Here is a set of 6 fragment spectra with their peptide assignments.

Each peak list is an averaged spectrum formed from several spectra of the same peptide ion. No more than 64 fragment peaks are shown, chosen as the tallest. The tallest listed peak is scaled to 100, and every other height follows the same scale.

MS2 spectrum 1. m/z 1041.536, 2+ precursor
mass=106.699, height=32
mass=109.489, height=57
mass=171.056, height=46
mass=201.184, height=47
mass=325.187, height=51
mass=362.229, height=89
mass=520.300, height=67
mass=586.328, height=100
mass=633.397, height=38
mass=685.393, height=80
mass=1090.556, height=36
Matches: {"[+304.2054]-GTGITEEFEEVPVQSR": "90%"}
Formula: C83[13C]7H144N23[15N]O32; Monoisotopic mass: 2081.0584 Da; Intensity explained: 72%; Bonds covered: 6 of 15; Order not fixed by the main ion series: T2-G3, T5-E7, F8-E10, P12-R16
Fragment ions: 325.187: int PVQ | 362.229: b1 | 520.300: b3 | 586.328: y5 | 633.397: b4 | 685.393: y6 | 1090.556: y9

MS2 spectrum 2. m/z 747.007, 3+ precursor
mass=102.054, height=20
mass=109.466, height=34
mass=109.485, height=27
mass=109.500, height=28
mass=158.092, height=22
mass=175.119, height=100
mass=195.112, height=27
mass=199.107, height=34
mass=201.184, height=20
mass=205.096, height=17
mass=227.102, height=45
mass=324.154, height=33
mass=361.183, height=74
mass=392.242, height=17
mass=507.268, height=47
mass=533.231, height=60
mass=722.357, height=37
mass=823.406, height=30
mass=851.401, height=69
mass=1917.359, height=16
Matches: {"[+304.2054]-SDTGGEPPEFGAAADGDADR": "90%"}
Formula: C85[13C]7H139N26[15N]O38; Monoisotopic mass: 2237.9980 Da; Intensity explained: 83%; Bonds covered: 7 of 19; Order not fixed by the main ion series: T3-G5, P7-D15, G16-D17, A18-D19
Fragment ions: 102.054: E immonium | 158.092: y1-NH3 | 175.119: y1 | 195.112: int PP | 199.107: int EP-CO | 205.096: int FG | 227.102: int EP | 324.154: int EPP | 361.183: y3 | 392.242: b1 | 507.268: b2 | 533.231: y5 | 722.357: b5 | 823.406: a6 | 851.401: b6

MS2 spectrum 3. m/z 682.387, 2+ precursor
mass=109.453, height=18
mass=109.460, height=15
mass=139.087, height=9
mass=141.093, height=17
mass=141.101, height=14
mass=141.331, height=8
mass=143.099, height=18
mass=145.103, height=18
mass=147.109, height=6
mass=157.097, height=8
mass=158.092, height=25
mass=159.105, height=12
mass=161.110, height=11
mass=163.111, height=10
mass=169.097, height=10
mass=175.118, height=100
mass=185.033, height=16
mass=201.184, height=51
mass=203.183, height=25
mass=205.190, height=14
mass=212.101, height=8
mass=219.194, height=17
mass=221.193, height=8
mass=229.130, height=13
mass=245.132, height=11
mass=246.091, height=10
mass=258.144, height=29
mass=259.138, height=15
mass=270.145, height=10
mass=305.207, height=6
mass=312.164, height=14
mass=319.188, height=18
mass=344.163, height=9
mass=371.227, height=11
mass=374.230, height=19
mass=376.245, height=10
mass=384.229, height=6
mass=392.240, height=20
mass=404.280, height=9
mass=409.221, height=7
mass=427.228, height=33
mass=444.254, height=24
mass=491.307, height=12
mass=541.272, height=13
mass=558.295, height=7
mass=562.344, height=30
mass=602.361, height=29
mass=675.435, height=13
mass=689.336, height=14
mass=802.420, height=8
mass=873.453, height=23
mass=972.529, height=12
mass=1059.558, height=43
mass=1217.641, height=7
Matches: {"[+304.2054]-SVAIMNPATR": "99%"}
Formula: C51[13C]7H102N17[15N]O17S; Monoisotopic mass: 1362.7596 Da; Intensity explained: 40%; Bonds covered: 7 of 9; Order not fixed by the main ion series: P7-T9
Fragment ions: 158.092: y1-NH3 | 175.118: y1 | 259.138: y2-NH3 | 270.145: int PAT | 305.207: cleaved tag | 392.240: b1 | 427.228: y4-NH3 | 444.254: y4 | 491.307: b2 | 541.272: y5-NH3 | 558.295: y5 | 562.344: b3 | 675.435: b4 | 689.336: y6 | 802.420: y7 | 873.453: y8 | 972.529: y9

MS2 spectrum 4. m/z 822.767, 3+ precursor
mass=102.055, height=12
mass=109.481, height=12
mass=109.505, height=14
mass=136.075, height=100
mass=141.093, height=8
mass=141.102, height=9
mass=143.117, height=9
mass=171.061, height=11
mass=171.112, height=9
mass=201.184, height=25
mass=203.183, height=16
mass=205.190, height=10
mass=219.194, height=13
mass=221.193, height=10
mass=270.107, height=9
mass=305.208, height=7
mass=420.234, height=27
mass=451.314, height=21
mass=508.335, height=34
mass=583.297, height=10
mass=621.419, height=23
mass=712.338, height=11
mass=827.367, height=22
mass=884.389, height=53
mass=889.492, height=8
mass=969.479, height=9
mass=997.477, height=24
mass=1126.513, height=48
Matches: {"[+304.2054]-DYEDGLEYAVAESVIGK[+304.2054]": "99%"}
Formula: C96[13C]14H172N24[15N]2O37; Monoisotopic mass: 2465.2787 Da; Intensity explained: 74%; Bonds covered: 10 of 16; Order not fixed by the main ion series: Y8-V14
Fragment ions: 102.055: E immonium | 136.075: Y immonium | 143.117: int GL-CO | 171.112: int GL | 305.208: cleaved tag | 420.234: b1 | 451.314: y1 | 508.335: y2 | 583.297: b2 | 621.419: y3 | 712.338: b3 | 827.367: b4 | 884.389: b5 | 969.479: a6 | 997.477: b6 | 1126.513: b7

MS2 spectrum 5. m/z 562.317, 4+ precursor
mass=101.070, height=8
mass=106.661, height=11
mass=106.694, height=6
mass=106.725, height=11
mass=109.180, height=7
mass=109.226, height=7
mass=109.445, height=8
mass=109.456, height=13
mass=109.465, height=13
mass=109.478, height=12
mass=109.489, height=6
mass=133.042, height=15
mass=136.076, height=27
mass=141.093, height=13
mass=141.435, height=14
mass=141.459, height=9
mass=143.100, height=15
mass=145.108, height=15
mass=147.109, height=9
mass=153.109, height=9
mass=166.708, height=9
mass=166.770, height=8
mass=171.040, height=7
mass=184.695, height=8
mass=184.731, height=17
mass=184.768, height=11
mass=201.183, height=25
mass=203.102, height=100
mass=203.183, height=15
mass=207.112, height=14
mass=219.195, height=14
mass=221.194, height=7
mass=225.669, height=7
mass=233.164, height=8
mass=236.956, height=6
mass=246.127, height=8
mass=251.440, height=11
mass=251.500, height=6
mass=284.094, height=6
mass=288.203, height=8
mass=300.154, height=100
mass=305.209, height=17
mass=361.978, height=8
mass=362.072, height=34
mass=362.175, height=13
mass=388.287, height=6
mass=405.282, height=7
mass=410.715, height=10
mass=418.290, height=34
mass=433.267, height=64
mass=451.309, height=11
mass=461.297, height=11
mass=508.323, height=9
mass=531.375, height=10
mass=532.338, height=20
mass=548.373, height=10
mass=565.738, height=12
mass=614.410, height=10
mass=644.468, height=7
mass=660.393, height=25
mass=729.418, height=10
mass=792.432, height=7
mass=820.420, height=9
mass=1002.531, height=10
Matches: {"[+304.2054]-QVQC[+57.0215]ISFIAYK[+304.2054]PPS": "90%"}
Formula: C89[13C]14H164N24[15N]2O27S; Monoisotopic mass: 2245.2390 Da; Intensity explained: 41%; Bonds covered: 6 of 13; Order not fixed by the main ion series: I5-K11, P13-S14
Fragment ions: 101.070: Q immonium | 133.042: C(cam) immonium | 136.076: Y immonium | 203.102: y2 | 300.154: y3 | 305.209: cleaved tag | 433.267: b1 | 532.338: b2 | 660.393: b3 | 792.432: a4 | 820.420: b4 | 1002.531: b6-H2O

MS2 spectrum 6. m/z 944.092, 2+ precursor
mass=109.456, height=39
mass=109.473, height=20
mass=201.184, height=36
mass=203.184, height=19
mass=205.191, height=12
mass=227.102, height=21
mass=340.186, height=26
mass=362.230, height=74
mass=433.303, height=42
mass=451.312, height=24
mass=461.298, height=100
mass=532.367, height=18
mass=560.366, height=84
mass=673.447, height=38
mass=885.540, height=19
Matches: {"[+304.2054]-GVVLPDVPEILK[+304.2054]": "99%"}
Formula: C74[13C]14H151N19[15N]2O23; Monoisotopic mass: 1886.1702 Da; Intensity explained: 75%; Bonds covered: 5 of 11; Order not fixed by the main ion series: P5-L11
Fragment ions: 227.102: int PE | 340.186: int PEI | 362.230: b1 | 433.303: a2 | 451.312: y1 | 461.298: b2 | 532.367: a3 | 560.366: b3 | 673.447: b4

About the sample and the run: The sample analysed here came from Arabidopsis thaliana. How were the ions fragmented? By HCD.